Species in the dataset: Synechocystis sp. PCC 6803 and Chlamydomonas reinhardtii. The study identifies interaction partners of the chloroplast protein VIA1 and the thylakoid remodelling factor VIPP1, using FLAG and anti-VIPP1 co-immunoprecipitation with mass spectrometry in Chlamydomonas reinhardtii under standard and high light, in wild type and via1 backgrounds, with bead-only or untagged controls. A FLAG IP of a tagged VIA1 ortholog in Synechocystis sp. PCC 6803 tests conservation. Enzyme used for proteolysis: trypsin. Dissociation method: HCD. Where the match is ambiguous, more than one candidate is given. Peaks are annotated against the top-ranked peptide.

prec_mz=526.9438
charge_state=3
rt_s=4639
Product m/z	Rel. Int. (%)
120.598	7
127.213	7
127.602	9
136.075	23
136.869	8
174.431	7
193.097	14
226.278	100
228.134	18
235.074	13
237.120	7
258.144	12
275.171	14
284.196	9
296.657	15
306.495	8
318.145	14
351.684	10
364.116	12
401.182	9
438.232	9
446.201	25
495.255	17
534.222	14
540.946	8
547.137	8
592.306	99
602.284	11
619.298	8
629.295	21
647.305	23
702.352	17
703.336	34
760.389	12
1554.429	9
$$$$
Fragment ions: immonium Y = 136.075, int. VQ = 228.134, b2 = 235.074, y2-NH3 = 258.144, y2 = 275.171, int. LGL = 284.196, y5++ = 296.657, int. PGY = 318.145, b3 = 364.116, y3 = 438.232, int. QPGY = 446.201, y4 = 495.255, b5 = 534.222, y5 = 592.306, b6-H2O = 629.295, b6 = 647.305, y6-NH3 = 703.336, b7 = 760.389
ID: M[Oxidation]SELGLLVQPGYQK
Confidence: 99%
Mods: oxidation on M1; Calculated monoisotopic mass: 1577.8123 Da; Matched intensity: 61%; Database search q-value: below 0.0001; Protein's organism: Chlamydomonas reinhardtii; Neutral mass: 1577.810 Da; Stretches of unproven order: M1-S2, L4-G5, V8-Q9, Q13-K14